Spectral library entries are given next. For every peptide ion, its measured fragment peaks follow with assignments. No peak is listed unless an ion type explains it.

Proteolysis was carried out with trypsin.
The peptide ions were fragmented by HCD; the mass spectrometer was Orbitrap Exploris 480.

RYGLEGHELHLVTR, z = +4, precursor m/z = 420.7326
#1 102.055 : 40 (immonium E)
#2 110.072 : 100 (immonium H)
#3 136.076 : 14 (immonium Y)
#4 167.093 : 7 (int. GH-CO)
#5 175.121 : 25 (y_1)
#6 195.089 : 11 (int. GH)
#7 276.168 : 39 (y_2)
#8 313.196 : 13 (y_5 2+)
#9 324.133 : 14 (int. EGH)
#10 335.529 : 16 (y_8 3+)
#11 354.537 : 20 (y_9 3+)
#12 375.237 : 72 (y_3)
#13 377.195 : 63 (b_3)
#14 398.203 : 11 (b_10 3+)
#15 407.206 : 13 (b_7 2+)
#16 416.231 : 15 (p-H2O 4+)
#17 416.479 : 19 (p-NH3 4+)
#18 425.253 : 11 (y_7-H2O 2+)
#19 434.261 : 7 (y_7 2+)
#20 462.286 : 18 (a_4)
#21 462.724 : 8 (b_8-H2O 2+)
#22 471.727 : 56 (b_8 2+)
#23 488.323 : 54 (y_4)
#24 490.279 : 50 (b_4)
#25 502.788 : 16 (y_8 2+)
#26 528.269 : 23 (b_9 2+)
#27 531.301 : 49 (y_9 2+)
#28 586.815 : 14 (y_10-H2O 2+)
#29 595.826 : 12 (y_10 2+)
#30 596.800 : 23 (b_10 2+)
#31 619.323 : 15 (b_5)
#32 625.383 : 19 (y_5)
#33 676.346 : 21 (b_6)
#34 738.466 : 22 (y_6)
#35 867.515 : 22 (y_7)
#36 942.459 : 10 (b_8)
#37 1055.545 : 15 (b_9)
Confidence: 99%

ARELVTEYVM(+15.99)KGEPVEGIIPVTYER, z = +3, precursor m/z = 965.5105
#1 136.077 : 11 (immonium Y)
#2 169.134 : 9 (int. PV-CO)
#3 175.120 : 13 (y_1)
#4 197.130 : 13 (int. PV)
#5 276.138 : 7 (int. M(+15.99)K)
#6 569.343 : 14 (b_5)
#7 609.360 : 8 (int. PVEGII)
#8 686.881 : 13 (y_12 2+)
#9 697.359 : 13 (b_12 2+)
#10 761.888 : 57 (b_13 2+)
#11 764.398 : 69 (y_6)
#12 799.431 : 17 (b_7)
#13 859.952 : 13 (b_15 2+)
#14 877.476 : 19 (y_7)
#15 944.176 : 52 (p-CH4SO 3+)
#16 944.511 : 100 (p-CH4SO 3+ isotope)
#17 959.835 : 30 (p-NH3 3+)
#18 962.491 : 18 (b_8)
#19 1009.528 : 9 (b_18 2+)
#20 1033.579 : 12 (a_9)
#21 1047.592 : 33 (y_9)
#22 1061.564 : 45 (b_9)
#23 1066.069 : 10 (b_19 2+)
#24 1144.604 : 10 (b_10-CH4SO)
#25 1176.626 : 22 (y_10)
#26 1208.600 : 18 (b_10)
#27 1372.754 : 55 (y_12)
#28 1522.784 : 11 (b_13)
#29 1558.793 : 15 (y_14)
Confidence: 99%

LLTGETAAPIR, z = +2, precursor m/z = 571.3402
#1 159.078 : 9 (int. TG)
#2 173.094 : 5 (int. TA)
#3 175.121 : 11 (y_1)
#4 187.073 : 5 (int. GE)
#5 199.181 : 66 (a_2)
#6 215.141 : 5 (int. LT)
#7 227.177 : 30 (b_2)
#8 270.111 : 5 (int. TGE-H2O)
#9 288.121 : 11 (int. TGE)
#10 328.225 : 4 (b_3)
#11 368.231 : 6 (y_3-NH3)
#12 385.258 : 15 (y_3)
#13 449.250 : 4 (y_9-H2O 2+)
#14 449.751 : 5 (y_9-H2O 2+ isotope)
#15 456.295 : 21 (y_4)
#16 505.790 : 5 (y_10-H2O 2+)
#17 506.289 : 6 (y_10-H2O 2+ isotope)
#18 527.332 : 22 (y_5)
#19 562.331 : 5 (p-H2O 2+)
#20 628.382 : 35 (y_6)
#21 757.419 : 13 (b_8)
#22 814.447 : 44 (y_8)
#23 897.486 : 9 (y_9-H2O)
#24 915.495 : 100 (y_9)
#25 1028.573 : 6 (y_10)
Confidence: 90%

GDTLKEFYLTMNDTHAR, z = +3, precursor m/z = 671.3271
#1 104.053 : 34 (immonium M)
#2 110.072 : 13 (immonium H)
#3 120.081 : 14 (immonium F)
#4 136.076 : 72 (immonium Y)
#5 175.119 : 19 (y_1)
#6 246.156 : 12 (y_2)
#7 274.107 : 17 (b_3)
#8 357.170 : 9 (y_6 2+)
#9 383.213 : 10 (y_3)
#10 422.693 : 18 (y_7 2+)
#11 473.211 : 11 (y_8 2+)
#12 484.264 : 34 (y_4)
#13 599.289 : 27 (y_5)
#14 644.327 : 14 (b_6)
#15 665.652 : 15 (p-NH3 3+)
#16 696.316 : 11 (y_6-NH3)
#17 713.336 : 100 (y_6)
#18 791.399 : 36 (b_7)
#19 813.407 : 9 (y_13 2+)
#20 827.337 : 9 (y_7-NH3)
#21 844.380 : 61 (y_7)
#22 928.404 : 12 (y_8-NH3)
#23 936.445 : 10 (b_8-H2O)
#24 945.425 : 86 (y_8)
#25 954.461 : 57 (b_8)
#26 1058.504 : 10 (y_9)
#27 1067.546 : 23 (b_9)
#28 1168.611 : 12 (b_10)
Confidence: 99%

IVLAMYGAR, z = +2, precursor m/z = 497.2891
#1 104.054 : 6 (immonium M)
#2 136.076 : 48 (immonium Y)
#3 175.120 : 16 (y_1)
#4 185.166 : 68 (a_2)
#5 213.161 : 43 (b_2)
#6 286.150 : 5 (y_3-NH3)
#7 303.179 : 6 (y_3)
#8 466.243 : 15 (y_4)
#9 597.285 : 27 (y_5)
#10 668.321 : 47 (y_6)
#11 781.408 : 100 (y_7)
Confidence: 90%

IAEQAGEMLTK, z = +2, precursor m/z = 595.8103
#1 101.072 : 10 (immonium Q)
#2 102.056 : 12 (immonium E)
#3 129.067 : 9 (int. AG)
#4 129.103 : 25 (y_1-H2O)
#5 130.088 : 6 (y_1-NH3)
#6 147.114 : 18 (y_1)
#7 157.135 : 58 (a_2)
#8 173.094 : 7 (int. AE-CO)
#9 185.129 : 81 (b_2)
#10 201.089 : 18 (int. AE)
#11 230.152 : 6 (y_2-H2O)
#12 240.099 : 26 (int. EQ-H2O)
#13 248.163 : 29 (y_2)
#14 258.111 : 15 (int. EQ)
#15 311.137 : 9 (int. AEQ-H2O)
#16 314.174 : 14 (b_3)
#17 318.114 : 9 (int. GEM)
#18 329.148 : 18 (int. AEQ)
#19 361.248 : 13 (y_3)
#20 400.185 : 6 (int. AEQA)
#21 430.224 : 17 (y_8-H2O 2+)
#22 492.288 : 30 (y_4)
#23 621.333 : 8 (y_5)
#24 678.354 : 81 (y_6)
#25 749.391 : 100 (y_7)
#26 859.441 : 10 (y_8-H2O)
#27 860.423 : 39 (y_8-NH3)
#28 877.449 : 42 (y_8)
#29 988.490 : 15 (y_9-H2O)
#30 989.478 : 6 (y_9-NH3)
#31 1006.495 : 72 (y_9)
#32 1060.512 : 10 (y_10-NH3)
#33 1077.534 : 61 (y_10)
Confidence: 99%